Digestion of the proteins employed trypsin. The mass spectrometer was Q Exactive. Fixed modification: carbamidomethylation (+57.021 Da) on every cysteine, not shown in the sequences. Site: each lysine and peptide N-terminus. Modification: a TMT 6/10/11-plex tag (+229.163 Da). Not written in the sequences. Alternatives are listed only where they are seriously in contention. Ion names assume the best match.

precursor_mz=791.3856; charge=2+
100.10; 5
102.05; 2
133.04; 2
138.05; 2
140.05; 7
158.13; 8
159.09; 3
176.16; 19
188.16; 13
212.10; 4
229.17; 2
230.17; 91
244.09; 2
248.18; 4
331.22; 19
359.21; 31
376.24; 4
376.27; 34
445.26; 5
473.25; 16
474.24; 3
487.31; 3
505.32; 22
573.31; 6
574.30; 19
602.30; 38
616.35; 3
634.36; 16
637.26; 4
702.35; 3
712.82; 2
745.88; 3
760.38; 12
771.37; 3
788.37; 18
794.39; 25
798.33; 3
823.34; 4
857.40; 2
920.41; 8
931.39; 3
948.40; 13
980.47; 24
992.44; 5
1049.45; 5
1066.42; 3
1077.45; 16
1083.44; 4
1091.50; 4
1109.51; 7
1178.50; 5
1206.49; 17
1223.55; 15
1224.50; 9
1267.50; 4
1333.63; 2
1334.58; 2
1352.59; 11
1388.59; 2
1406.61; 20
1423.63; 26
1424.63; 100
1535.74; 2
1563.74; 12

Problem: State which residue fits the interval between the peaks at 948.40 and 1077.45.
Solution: Spacing 129.05 -> glutamate (E), residue mass 129.04.

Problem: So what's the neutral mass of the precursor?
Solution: 1580.757 Da, i.e. (m/z − 1.00728) × 2.

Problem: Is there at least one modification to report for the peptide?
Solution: None to report.

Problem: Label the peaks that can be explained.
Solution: {"y1": 376.27, "y2": 505.32, "y3": 634.36, "y4": 794.39, "y5": 980.47, "y6": 1109.51, "y7": 1223.55, "b1": 359.21, "b2": 473.25, "b3": 602.30, "b4": 788.37, "b5": 948.40, "b6": 1077.45, "b7": 1206.49, "y2-H2O": 487.31, "y3-H2O": 616.35, "y6-H2O": 1091.50, "a1": 331.22, "a2": 445.26, "a3": 574.30, "a4": 760.38, "a5": 920.41, "a6": 1049.45, "a7": 1178.50, "int. NE": 244.09, "imm E": 102.05, "imm C(cam)": 133.04, "imm W": 159.09, "cleaved tag": 230.17}

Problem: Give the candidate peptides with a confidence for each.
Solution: ENEWCEEK
Chance of being right: 99%

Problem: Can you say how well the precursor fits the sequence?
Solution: Error in ppm: +1.3 (calculated m/z 791.3846).

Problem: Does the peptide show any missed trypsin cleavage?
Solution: Zero.

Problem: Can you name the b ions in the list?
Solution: b1, b2, b3, b4, b5, b6 and b7.

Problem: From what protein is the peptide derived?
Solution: S-phase kinase-associated protein 1 (NEMVEDRAFT_v1g164893, A7S0E4), residues 155 to 162.